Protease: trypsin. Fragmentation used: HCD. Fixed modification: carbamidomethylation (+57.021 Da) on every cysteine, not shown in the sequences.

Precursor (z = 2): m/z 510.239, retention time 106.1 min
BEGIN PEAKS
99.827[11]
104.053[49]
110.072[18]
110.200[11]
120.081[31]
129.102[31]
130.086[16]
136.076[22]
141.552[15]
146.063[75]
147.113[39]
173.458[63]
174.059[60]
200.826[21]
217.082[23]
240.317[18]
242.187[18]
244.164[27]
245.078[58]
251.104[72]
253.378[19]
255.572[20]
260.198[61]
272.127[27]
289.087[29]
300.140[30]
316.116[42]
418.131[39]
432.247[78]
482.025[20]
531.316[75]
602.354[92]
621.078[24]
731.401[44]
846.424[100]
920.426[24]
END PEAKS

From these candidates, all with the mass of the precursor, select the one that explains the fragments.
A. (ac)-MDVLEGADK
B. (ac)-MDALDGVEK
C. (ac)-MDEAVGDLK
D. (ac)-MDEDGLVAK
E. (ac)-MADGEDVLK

(ac)-MDEAVGDLK, listed as C. Per candidate, the matched b and y ions number 5 for A, 6 for B, 10 for C, 8 for D and 4 for E.

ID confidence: firm
Fragment assignments:
| m/z | ion |
|---|---|
| 846.424 | y8 |
| 602.354 | y6 |
| 432.247 | y4 |
| 146.063 | a1 |
| 531.316 | y5 |
| 260.198 | y2 |
| 174.059 | b1 |
| 245.078 | int DE |
| 104.053 | immonium M |
| 731.401 | y7 |
| 316.116 | int DEA |
| 418.131 | b3 |
| 147.113 | y1 |
| 129.102 | y1-H2O |
| 289.087 | b2 |
| 272.127 | int VGD |
| 217.082 | int DE-CO |
| 242.187 | y2-H2O |
| 130.086 | y1-NH3 |